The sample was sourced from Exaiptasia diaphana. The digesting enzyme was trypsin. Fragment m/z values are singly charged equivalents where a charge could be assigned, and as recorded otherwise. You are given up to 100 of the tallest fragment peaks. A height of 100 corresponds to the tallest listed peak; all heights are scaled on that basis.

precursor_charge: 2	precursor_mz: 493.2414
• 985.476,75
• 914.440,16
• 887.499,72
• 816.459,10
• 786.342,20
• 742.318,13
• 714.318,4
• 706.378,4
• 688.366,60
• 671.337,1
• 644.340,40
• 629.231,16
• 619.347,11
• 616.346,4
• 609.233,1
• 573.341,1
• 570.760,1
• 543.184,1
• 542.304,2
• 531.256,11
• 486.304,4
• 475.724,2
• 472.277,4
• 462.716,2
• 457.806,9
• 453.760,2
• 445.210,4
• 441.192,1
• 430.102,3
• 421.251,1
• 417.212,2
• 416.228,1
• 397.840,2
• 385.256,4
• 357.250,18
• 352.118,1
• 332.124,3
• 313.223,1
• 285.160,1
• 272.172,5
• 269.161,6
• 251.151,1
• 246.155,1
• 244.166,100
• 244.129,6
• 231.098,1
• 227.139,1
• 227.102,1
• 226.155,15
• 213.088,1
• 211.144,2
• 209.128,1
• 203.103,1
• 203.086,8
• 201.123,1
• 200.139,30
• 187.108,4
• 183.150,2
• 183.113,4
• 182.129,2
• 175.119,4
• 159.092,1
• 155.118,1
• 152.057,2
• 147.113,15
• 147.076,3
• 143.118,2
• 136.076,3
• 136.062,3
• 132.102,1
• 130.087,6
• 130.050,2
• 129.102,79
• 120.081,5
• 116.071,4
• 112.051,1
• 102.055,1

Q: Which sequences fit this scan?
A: AKS(ph)FDIPK
Match confidence: secure

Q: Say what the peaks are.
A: 120.081: F immonium; 129.102: y1-H2O; 130.087: y1-NH3; 147.113: y1; 182.129: b2-H2O; 183.113: b2-NH3; 183.150: internal-IP-CO; 200.139: b2; 211.144: internal-IP; 226.155: y2-H2O; 227.139: y2-NH3; 244.166: y2; 269.161: b3-H3PO4; 357.250: y3; 416.228: b4-H3PO4; 430.102: internal-S(ph)FD; 472.277: y4; 531.256: b5-H3PO4; 543.184: internal-S(ph)FDI; 619.347: y5; 629.231: b5; 644.340: b6-H3PO4; 688.366: y6-H3PO4; 714.318: a6; 742.318: b6; 786.342: y6; 816.459: y7-H3PO4; 914.440: y7; 985.476: precursor

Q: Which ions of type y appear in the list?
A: y1, y2, y3, y4, y5, y6 and y7.